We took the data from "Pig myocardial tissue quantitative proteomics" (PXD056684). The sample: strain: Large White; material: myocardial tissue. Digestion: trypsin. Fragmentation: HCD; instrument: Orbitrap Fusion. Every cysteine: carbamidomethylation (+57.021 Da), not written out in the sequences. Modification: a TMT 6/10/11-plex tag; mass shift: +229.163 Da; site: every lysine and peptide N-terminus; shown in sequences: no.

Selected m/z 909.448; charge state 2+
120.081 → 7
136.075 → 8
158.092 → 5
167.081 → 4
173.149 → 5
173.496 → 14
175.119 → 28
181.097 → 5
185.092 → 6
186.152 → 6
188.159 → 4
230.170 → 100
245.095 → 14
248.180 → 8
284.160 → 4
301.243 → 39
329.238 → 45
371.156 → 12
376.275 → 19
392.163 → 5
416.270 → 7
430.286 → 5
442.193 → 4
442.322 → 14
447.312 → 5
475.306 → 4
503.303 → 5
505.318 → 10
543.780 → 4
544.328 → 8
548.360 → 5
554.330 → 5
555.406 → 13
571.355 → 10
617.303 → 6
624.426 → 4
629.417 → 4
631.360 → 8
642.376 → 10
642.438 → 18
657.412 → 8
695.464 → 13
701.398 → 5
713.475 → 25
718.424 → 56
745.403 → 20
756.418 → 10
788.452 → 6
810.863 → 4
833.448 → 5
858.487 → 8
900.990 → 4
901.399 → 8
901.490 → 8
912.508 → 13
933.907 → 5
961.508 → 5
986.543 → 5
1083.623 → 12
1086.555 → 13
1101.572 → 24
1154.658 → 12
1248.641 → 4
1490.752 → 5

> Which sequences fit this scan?
VTNLMEGCAYQFR
Estimated confidence: almost certain, 99%

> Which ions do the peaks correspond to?
mz,ion
230.170,whole tag
329.238,b1
301.243,a1
175.119,y1
544.328,b3
136.075,imm. Y
657.412,b4
901.399,y7
120.081,imm. F
788.452,b5
158.092,y1-NH3
430.286,b2
629.417,a4
Likely co-fragmented peptide: VSSQNIQDFPSVLR (2+), giving b2 416.270, b3 503.303, y5 571.355, b4 631.360, y6 718.424, b5 745.403, y7 833.448, b6 858.487, y8 961.508, b7 986.543, b8 1101.572, b9 1248.641, y13 1490.752